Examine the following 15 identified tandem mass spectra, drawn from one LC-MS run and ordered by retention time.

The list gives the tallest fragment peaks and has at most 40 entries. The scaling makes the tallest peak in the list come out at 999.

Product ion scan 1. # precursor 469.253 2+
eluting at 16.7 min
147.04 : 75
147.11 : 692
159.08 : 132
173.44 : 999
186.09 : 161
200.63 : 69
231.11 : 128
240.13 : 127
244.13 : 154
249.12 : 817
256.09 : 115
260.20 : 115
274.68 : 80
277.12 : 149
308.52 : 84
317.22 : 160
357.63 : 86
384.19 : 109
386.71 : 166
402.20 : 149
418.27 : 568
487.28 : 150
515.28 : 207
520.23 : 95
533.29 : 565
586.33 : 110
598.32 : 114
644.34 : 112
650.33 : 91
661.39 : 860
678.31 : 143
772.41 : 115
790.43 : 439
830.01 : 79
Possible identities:
- FEKDTGIK	0.99
Chemical formula: C42H68N10O14
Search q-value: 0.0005
Protein: Maltose/maltodextrin-binding periplasmic protein (malE, P0AEX9)
Location: 53-60
What each peak is: y1 147.11; y2 260.20; y3 317.22; y4 418.27; y5 533.29; y6 661.39; y7 790.43; b2 277.12; b4 520.23; b6 678.31; y4-H2O^2+ 200.63; y5-H2O 515.28; y7-H2O^2+ 386.71; a2 249.12; TG internal 159.08; KD internal 244.13; KDTG internal 402.20

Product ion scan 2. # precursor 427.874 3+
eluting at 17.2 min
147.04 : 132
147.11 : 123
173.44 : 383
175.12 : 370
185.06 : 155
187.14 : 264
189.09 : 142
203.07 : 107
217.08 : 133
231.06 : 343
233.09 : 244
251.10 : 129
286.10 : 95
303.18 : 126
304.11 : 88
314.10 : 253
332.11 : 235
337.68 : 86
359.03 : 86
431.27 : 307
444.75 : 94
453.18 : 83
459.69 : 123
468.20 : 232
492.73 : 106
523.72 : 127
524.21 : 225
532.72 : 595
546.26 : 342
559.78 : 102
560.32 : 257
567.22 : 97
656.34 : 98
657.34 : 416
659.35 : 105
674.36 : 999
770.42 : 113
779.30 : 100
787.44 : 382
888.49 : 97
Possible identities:
- YDDTINEQRK	0.99
Chemical formula: C53H84N16O21
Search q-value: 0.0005
Protein: Protein translocase subunit SecA 2 (secA2, Q183M9)
Location: 605-614
What each peak is: y1 147.11; y3 431.27; y4 560.32; y5 674.36; y5^2+ 337.68; y6 787.44; y7 888.49; y7^2+ 444.75; y9^2+ 559.78; y5-H2O 656.34; y5-NH3 657.34; y6-NH3 770.42; a2 251.10; DDT-H2O internal 314.10; DDT internal 332.11

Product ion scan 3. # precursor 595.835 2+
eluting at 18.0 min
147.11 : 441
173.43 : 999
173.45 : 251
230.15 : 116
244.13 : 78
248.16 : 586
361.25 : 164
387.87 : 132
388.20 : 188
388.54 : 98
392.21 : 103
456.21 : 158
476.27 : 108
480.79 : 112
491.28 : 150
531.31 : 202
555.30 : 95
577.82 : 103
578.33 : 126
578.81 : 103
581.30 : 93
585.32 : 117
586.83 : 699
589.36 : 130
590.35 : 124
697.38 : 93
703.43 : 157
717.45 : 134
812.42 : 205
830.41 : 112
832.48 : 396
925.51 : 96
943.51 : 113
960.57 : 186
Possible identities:
- ETKDKLDITK	0.99
Chemical formula: C51H91N13O19
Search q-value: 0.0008
Protein: Lon protease (lon, Q180E4)
Location: 312-321
What each peak is: y1 147.11; y2 248.16; y3 361.25; y4 476.27; y5 589.36; y6 717.45; y7 832.48; y8 960.57; y8^2+ 480.79; y9^2+ 531.31; b8 943.51; y2-H2O 230.15; b4-H2O 456.21; b6-H2O 697.38; b7-H2O 812.42; b8-H2O 925.51; p-H2O^2+ 586.83; KD internal 244.13

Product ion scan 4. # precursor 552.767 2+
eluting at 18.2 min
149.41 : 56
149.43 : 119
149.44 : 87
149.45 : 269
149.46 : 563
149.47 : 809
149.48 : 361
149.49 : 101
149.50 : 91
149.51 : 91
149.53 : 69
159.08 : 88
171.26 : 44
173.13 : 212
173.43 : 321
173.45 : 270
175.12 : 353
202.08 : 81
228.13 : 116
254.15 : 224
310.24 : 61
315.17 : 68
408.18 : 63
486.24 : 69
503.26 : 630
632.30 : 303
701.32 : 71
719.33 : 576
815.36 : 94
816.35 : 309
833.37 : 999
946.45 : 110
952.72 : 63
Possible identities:
- ASINSEGGVDR	0.99
Chemical formula: C43H73N15O19
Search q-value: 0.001
Protein: Vitamin B12-dependent ribonucleotide reductase (CD630_12610, Q18BC3)
Location: 26-36
What each peak is: y1 175.12; y5 503.26; y6 632.30; y7 719.33; y8 833.37; y9 946.45; b2 159.08; y7-H2O 701.32; y8-H2O 815.36; y8-NH3 816.35; y8-H2O^2+ 408.18; b3-H2O 254.15; NS internal 202.08; IN internal 228.13; SIN internal 315.17

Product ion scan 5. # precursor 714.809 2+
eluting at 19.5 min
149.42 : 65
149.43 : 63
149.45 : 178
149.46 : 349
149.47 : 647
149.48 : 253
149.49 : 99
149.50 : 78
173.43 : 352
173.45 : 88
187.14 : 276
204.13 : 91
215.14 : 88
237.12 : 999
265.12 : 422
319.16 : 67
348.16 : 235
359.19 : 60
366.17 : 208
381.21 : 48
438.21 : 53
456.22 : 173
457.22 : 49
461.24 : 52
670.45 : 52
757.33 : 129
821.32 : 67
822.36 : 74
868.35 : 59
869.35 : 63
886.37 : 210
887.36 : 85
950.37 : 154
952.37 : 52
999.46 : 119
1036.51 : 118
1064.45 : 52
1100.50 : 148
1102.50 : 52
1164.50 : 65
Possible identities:
- TYTIEAM[Oxidation]M[Oxidation]HDGK	0.99
Chemical formula: C59H93N15O22S2
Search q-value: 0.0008
Protein: Proline--tRNA ligase 2 (proS2, Q18CD7)
Location: 216-227
What each peak is: y2 204.13; y3 319.16; y4 456.22; y7 821.32; y8 950.37; y10 1164.50; b2 265.12; b3 366.17; y4-H2O 438.21; y7-CH4SO 757.33; y8-CH4SO 886.37; y9-CH4SO 999.46; y10-CH4SO 1100.50; b3-H2O 348.16; b4-H2O 461.24; a2 237.12

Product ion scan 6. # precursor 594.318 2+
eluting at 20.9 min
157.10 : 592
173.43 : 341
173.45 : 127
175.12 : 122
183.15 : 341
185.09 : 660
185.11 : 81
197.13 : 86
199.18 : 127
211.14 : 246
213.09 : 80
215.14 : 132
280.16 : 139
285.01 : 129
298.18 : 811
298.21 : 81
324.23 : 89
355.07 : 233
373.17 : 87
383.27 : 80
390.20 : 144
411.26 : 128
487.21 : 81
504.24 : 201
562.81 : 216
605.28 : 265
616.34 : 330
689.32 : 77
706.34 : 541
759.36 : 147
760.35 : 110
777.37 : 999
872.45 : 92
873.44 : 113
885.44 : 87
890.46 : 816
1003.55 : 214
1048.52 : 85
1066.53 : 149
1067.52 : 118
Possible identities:
- SPIIATTNNEK	0.99
Chemical formula: C50H86N14O19
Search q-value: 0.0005
Protein: Pyruvate kinase (pyk, Q180P2)
Location: 397-407
What each peak is: y3 390.20; y4 504.24; y5 605.28; y6 706.34; y7 777.37; y8 890.46; y9 1003.55; b2 185.09; b3 298.18; b4 411.26; y3-NH3 373.17; y4-NH3 487.21; y6-NH3 689.32; y7-H2O 759.36; y7-NH3 760.35; y8-H2O 872.45; y8-NH3 873.44; b3-H2O 280.16; a2 157.10; a4 383.27; PI-CO internal 183.15; PI internal 211.14; IIA internal 298.21; PII internal 324.23

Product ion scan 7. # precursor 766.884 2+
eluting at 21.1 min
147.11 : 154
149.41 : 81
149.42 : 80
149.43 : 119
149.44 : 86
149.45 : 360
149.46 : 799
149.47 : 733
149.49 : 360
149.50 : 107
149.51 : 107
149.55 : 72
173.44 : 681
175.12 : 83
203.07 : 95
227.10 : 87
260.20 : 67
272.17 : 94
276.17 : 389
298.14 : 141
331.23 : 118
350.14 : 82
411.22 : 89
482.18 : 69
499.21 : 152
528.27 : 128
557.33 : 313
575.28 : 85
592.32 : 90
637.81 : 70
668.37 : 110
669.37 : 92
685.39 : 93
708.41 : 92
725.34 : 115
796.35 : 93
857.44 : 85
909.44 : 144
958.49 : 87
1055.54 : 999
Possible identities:
- SDFKPTGDQPEAIK	0.99
Chemical formula: C67H105N17O24
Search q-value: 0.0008
Protein: UvrABC system protein B (uvrB, Q180R0)
Location: 7-20
What each peak is: y1 147.11; y2 260.20; y3 331.23; y5 557.33; y6 685.39; y8 857.44; y9 958.49; y10 1055.54; y10^2+ 528.27; y11^2+ 592.32; b2 203.07; b3 350.14; b5 575.28; y6-NH3 668.37; PEA internal 298.14; PEAI internal 411.22

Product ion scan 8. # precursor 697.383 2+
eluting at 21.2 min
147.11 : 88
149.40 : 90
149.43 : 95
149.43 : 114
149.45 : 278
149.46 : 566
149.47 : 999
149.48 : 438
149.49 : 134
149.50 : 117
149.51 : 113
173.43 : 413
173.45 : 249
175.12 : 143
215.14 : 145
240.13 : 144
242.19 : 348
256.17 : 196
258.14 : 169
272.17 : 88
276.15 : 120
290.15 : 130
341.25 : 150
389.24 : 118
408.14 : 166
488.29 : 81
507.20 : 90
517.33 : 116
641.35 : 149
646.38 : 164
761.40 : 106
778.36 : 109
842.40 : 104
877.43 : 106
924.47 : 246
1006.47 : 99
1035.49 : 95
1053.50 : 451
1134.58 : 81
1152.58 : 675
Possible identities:
- LKVEYDEKLEK	0.99
Chemical formula: C63H104N14O21
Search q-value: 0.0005
Protein: Endonuclease MutS2 (mutS2, Q189Q3)
Location: 550-560
What each peak is: y1 147.11; y2 276.15; y3 389.24; y4 517.33; y5 646.38; y6 761.40; y7 924.47; y8 1053.50; y9 1152.58; b2 242.19; b3 341.25; b7 877.43; y2-H2O 258.14; y8-H2O 1035.49; y9-H2O 1134.58; EYD internal 408.14

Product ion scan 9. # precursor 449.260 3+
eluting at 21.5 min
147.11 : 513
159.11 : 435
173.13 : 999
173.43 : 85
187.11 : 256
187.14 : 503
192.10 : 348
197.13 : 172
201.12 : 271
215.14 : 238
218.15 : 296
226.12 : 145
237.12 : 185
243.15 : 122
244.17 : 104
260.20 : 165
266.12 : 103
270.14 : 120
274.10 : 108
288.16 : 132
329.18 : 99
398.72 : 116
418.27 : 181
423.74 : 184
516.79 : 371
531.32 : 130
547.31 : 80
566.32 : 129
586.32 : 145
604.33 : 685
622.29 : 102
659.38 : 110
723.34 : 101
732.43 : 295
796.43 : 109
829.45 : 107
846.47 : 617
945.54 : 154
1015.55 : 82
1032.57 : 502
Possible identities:
- ITVSVNKGEGTLK	0.99
Chemical formula: C58H104N16O20
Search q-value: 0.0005
Protein: Heat shock protein 90 (Heat shock protein HtpG)(High temperature protein G) (htpG, Q18D10)
Location: 64-76
What each peak is: y1 147.11; y2 260.20; y4 418.27; y5 547.31; y6 604.33; y7 732.43; y8 846.47; y8^2+ 423.74; y9 945.54; y10 1032.57; y10^2+ 516.79; y11^2+ 566.32; b2 215.14; y4-NH3^2+ 201.12; y6-H2O 586.32; y8-NH3 829.45; y10-NH3 1015.55; b2-H2O 197.13; a2 187.14; VS-CO internal 159.11; VS internal 187.11; NK internal 243.15; TVS-H2O internal 270.14; TVS internal 288.16

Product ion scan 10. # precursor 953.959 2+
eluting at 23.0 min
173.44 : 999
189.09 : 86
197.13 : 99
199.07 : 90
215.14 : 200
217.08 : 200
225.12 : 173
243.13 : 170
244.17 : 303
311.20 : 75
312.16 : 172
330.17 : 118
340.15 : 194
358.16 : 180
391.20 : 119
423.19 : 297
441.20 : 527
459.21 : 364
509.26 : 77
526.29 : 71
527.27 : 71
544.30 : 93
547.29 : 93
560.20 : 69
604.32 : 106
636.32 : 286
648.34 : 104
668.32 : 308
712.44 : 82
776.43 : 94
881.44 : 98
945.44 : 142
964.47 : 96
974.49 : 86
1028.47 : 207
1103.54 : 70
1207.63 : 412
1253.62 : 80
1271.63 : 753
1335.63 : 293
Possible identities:
- ELDTLPAEM[Oxidation]DKTGVM[Oxidation]PK	0.99
Chemical formula: C80H135N19O30S2
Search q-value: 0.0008
Protein: Acyl-CoA dehydrogenase, short-chain specific (acdB, Q188I5)
Location: 21-37
What each peak is: y2 244.17; y3 391.20; y5 547.29; y6 648.34; y7 776.43; y12 1335.63; y12^2+ 668.32; b2 243.13; b3 358.16; b4 459.21; y7-CH4SO 712.44; y10-CH4SO 1103.54; y12-CH4SO 1271.63; y12-CH4SO^2+ 636.32; b2-H2O 225.12; b3-H2O 340.15; b4-H2O 441.20; a2 215.14; a3 330.17; p-NH3^2+ 945.44; DT-CO internal 189.09; DT-H2O internal 199.07; DT internal 217.08; PAEM[Oxidation]D internal 560.20

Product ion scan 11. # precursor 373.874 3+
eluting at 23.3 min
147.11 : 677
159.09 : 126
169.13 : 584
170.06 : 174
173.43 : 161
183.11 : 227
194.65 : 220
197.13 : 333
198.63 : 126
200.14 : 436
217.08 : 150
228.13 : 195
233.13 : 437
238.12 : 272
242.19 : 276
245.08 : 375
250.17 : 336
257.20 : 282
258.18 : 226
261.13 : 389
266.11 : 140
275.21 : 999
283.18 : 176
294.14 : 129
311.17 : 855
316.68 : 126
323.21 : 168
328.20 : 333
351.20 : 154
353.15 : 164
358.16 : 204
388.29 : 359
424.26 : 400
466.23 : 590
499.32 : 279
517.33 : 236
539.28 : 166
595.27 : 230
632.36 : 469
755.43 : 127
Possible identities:
- M[Oxidation]LNIDEIKK	0.99
Chemical formula: C48H86N12O16S
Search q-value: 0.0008
Protein: 3-hydroxyacyl-[acyl-carrier-protein] dehydratase FabZ (fabZ, Q18CL9)
Location: 1-9
What each peak is: y1 147.11; y2 275.21; y3 388.29; y3^2+ 194.65; y4 517.33; y5 632.36; y5^2+ 316.68; b2 261.13; y2-H2O 257.20; y2-NH3 258.18; y4-H2O 499.32; y4-H2O^2+ 250.17; b2-CH4SO 197.13; b3-CH4SO 311.17; b4-CH4SO 424.26; b5-CH4SO 539.28; a2 233.13; IDE internal 358.16

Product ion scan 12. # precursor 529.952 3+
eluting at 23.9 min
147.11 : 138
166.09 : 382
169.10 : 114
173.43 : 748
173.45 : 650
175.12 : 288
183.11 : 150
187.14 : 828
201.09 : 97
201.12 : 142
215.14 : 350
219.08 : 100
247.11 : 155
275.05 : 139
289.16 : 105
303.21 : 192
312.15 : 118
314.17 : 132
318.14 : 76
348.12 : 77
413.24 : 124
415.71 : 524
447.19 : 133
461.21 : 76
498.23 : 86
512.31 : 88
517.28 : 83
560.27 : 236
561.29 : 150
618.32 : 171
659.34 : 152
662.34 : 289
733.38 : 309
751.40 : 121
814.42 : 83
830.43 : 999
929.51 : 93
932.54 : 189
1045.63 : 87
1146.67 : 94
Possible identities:
- VM[Oxidation]AEIVVPATEEKR	0.99
Chemical formula: C68H118N18O23S
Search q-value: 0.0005
Protein: Ribonuclease R (rnr, Q185A2)
Location: 110-123
What each peak is: y1 175.12; y2 303.21; y5 662.34; y6 733.38; y7 830.43; y7^2+ 415.71; y8 929.51; b2 247.11; b3 318.14; b4 447.19; b5 560.27; b6 659.34; b2-CH4SO 183.11; AEI internal 314.17; AEIV internal 413.24; M[Oxidation]AEI internal 461.21

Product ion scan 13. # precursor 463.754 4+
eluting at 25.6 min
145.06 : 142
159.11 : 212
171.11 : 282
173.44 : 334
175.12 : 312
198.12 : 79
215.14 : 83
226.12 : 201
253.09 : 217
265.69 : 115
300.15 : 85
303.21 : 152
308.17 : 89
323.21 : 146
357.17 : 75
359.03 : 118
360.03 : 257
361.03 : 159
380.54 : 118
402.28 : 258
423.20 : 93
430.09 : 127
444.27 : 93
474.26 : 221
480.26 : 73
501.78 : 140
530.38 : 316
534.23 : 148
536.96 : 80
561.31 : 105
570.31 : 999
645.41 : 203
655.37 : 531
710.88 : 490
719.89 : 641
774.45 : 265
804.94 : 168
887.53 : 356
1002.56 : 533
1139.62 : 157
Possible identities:
- GSVGLEGIHDIEDKVKR	0.99
Chemical formula: C79H134N24O27
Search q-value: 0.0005
Protein: Endonuclease MutS2 (mutS2, Q189Q3)
Location: 61-77
What each peak is: y1 175.12; y2 303.21; y3 402.28; y4 530.38; y4^2+ 265.69; y5 645.41; y5^2+ 323.21; y6 774.45; y7 887.53; y7^2+ 444.27; y8 1002.56; y8^2+ 501.78; y9 1139.62; y9^2+ 570.31; y9^3+ 380.54; y11^2+ 655.37; y12^2+ 719.89; y12^3+ 480.26; y14^2+ 804.94; b2 145.06; y9-H2O^2+ 561.31; y12-H2O^2+ 710.88; b3-H2O 226.12; GL internal 171.11; HD internal 253.09; GLE internal 300.15; GIH internal 308.17; GLEG internal 357.17; GIHD internal 423.20

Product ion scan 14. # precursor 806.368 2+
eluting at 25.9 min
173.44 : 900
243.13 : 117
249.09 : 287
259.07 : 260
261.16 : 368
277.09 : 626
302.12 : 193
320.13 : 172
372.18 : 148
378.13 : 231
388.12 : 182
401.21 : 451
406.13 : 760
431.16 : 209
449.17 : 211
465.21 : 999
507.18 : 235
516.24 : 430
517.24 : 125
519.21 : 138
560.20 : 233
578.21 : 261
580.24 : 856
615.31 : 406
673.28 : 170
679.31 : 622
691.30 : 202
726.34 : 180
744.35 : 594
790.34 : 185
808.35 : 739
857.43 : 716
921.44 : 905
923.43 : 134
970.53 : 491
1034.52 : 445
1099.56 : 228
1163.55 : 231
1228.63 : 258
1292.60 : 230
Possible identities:
- ATM[Oxidation]EELLEVDGM[Oxidation]NK	0.99
Chemical formula: C65H110N16O27S2
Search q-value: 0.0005
Protein: UvrABC system protein C (uvrC, Q180Q8)
Location: 577-590
What each peak is: y2 261.16; y4 465.21; y5 580.24; y6 679.31; y7 808.35; y8 921.44; y9 1034.52; y10 1163.55; y11 1292.60; b3 320.13; b4 449.17; b5 578.21; b6 691.30; y4-CH4SO 401.21; y5-CH4SO 516.24; y6-CH4SO 615.31; y7-CH4SO 744.35; y7-H2O 790.34; y8-CH4SO 857.43; y9-CH4SO 970.53; y10-CH4SO 1099.56; b3-H2O 302.12; b4-H2O 431.16; b5-H2O 560.20; b6-H2O 673.28; EL internal 243.13; TM[Oxidation] internal 249.09; M[Oxidation]E internal 277.09; EEL internal 372.18; TM[Oxidation]E internal 378.13; M[Oxidation]EE-H2O internal 388.12; M[Oxidation]EE internal 406.13; TM[Oxidation]EE internal 507.18; M[Oxidation]EEL internal 519.21

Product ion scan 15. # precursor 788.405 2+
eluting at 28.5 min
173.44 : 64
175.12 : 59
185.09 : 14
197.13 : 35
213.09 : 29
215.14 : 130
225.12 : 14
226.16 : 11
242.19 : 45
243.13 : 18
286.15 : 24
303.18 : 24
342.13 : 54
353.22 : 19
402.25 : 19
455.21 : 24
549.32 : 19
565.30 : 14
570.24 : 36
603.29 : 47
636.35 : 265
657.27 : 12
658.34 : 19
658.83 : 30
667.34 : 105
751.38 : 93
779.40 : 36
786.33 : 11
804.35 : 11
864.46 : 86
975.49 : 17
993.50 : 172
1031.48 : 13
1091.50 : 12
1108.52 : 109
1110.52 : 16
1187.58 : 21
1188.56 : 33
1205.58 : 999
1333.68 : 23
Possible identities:
- ELKPDELDSFVQR	0.99
Chemical formula: C69H110N18O24
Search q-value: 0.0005
Protein: Heat shock protein 90 (Heat shock protein HtpG)(High temperature protein G) (htpG, Q18D10)
Location: 622-634
What each peak is: y1 175.12; y2 303.18; y3 402.25; y4 549.32; y5 636.35; y6 751.38; y7 864.46; y8 993.50; y9 1108.52; y10 1205.58; y10^2+ 603.29; y11 1333.68; y11^2+ 667.34; b2 243.13; y2-NH3 286.15; y8-H2O 975.49; y9-NH3 1091.50; y10-NH3 1188.56; y11-H2O^2+ 658.34; y11-NH3^2+ 658.83; b2-H2O 225.12; b3-H2O 353.22; b5-H2O 565.30; a2 215.14; p-H2O^2+ 779.40; PD-CO internal 185.09; PD internal 213.09; KP internal 226.16; LK internal 242.19; PDE internal 342.13; PDEL internal 455.21; PDELD internal 570.24; PDELDS internal 657.27

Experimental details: Sample species: Clostridioides difficile 630. Bait RNAs coupled to adaptor-biotin streptavidin Dynabeads M-270; lysate applied, washed, eluted with LDS sample buffer; LC-MS/MS on Orbitrap Fusion. The sample: strain: 630; material: cell lysate; extract: RNA-bait pull-down eluate (streptavidin beads). Protein digestion was performed with trypsin. Fragmentation by HCD; spectra measured on Orbitrap Fusion.